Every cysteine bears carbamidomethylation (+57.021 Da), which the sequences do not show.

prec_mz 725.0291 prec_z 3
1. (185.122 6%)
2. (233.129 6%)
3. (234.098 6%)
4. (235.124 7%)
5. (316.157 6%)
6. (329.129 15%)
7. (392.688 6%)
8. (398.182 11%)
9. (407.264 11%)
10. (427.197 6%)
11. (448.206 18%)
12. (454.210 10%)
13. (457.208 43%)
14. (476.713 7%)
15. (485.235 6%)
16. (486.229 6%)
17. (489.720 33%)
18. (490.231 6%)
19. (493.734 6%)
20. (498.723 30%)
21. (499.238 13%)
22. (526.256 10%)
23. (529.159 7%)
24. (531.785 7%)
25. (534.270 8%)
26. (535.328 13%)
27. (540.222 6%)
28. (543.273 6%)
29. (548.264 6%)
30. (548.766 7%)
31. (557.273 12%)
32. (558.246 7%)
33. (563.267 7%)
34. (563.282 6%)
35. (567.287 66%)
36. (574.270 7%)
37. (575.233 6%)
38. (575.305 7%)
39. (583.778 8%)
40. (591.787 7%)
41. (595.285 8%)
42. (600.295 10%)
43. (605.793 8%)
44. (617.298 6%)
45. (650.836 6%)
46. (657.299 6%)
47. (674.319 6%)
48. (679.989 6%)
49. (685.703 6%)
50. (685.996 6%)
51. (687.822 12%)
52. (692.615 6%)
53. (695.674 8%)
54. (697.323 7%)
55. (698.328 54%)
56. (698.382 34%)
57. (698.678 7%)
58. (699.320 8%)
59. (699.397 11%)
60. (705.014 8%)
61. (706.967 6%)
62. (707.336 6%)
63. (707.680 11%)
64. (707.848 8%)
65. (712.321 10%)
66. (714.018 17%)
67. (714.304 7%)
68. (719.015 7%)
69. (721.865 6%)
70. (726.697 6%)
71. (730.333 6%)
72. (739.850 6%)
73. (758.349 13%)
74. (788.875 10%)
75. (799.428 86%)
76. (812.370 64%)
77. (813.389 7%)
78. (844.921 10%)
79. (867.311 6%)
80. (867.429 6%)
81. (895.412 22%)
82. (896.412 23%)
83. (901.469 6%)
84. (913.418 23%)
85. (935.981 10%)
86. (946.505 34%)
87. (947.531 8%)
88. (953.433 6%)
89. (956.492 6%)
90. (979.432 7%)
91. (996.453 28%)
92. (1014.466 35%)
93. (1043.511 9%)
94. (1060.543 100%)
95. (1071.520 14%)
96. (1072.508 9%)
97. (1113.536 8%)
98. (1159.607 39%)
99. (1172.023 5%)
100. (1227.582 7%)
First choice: THGTGIMNTTVNFTYQFLK (99%)
Formula: C98H149N25O29S | Intensity explained: 59% | Bond coverage: 12 of 18 | Measured neutral mass: 2172.065 Da | Order not fixed by the main ion series: T1-G5, F17-K19
Annotation:
1060.543: y8
799.428: y6
567.287: b6
812.370: b8
698.328: b7
457.208: b9^2+
1159.607: y9
1014.466: b10
946.505: y7
698.382: y5
498.723: b10-H2O^2+
996.453: b10-H2O
896.412: b9-H2O isotope
913.418: b9
895.412: b9-H2O
448.206: b9-H2O^2+
535.328: y4
557.273: b11^2+
687.822: b13^2+
398.182: b8-NH3^2+
407.264: y3
454.210: b5
1043.511: y8-NH3
1113.536: b11
1227.582: b12
548.766: b11-NH3^2+
719.015: p-H2O^3+
548.264: b11-H2O^2+

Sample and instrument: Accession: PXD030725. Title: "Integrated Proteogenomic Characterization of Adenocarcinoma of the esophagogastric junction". In terms of species, the sample is from Homo sapiens. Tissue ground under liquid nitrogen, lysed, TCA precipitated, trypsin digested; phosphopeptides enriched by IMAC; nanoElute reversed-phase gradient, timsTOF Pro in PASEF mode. Sample details: material: esophagogastric junction tissue. Protease used: trypsin.